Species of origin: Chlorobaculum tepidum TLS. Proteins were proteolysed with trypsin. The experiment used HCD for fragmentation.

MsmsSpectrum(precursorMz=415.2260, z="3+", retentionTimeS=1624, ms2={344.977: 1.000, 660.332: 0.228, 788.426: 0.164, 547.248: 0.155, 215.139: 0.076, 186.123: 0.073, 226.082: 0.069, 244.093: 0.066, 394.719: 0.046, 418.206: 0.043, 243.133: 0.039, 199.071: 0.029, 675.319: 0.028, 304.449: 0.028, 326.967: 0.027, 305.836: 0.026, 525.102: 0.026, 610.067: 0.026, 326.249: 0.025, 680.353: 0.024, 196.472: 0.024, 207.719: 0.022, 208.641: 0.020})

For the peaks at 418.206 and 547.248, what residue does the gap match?
Subtraction gives 129.042, which matches the residue mass of glutamate (E) (129.043).

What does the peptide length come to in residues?
Its length is 10 residues.

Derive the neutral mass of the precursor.
By the relation M = (m/z − 1.00728) × 3, M is 1242.656 Da.

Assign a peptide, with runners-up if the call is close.
IENVKIEQDR
Confidence in the match: 99%
Also possible: none close

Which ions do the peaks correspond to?
418.206 [y3 +QDR]; 547.248 [y4 +E]; 660.332 [y5 +I]; 788.426 [y6 +K]; 394.719 [y6^2]; 243.133 [b2 +IE]; 215.139 [a2]

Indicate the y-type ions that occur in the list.
y3, y4, y5 and y6.

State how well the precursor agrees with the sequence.
Theory gives m/z 415.2262; the error is then -0.5 ppm.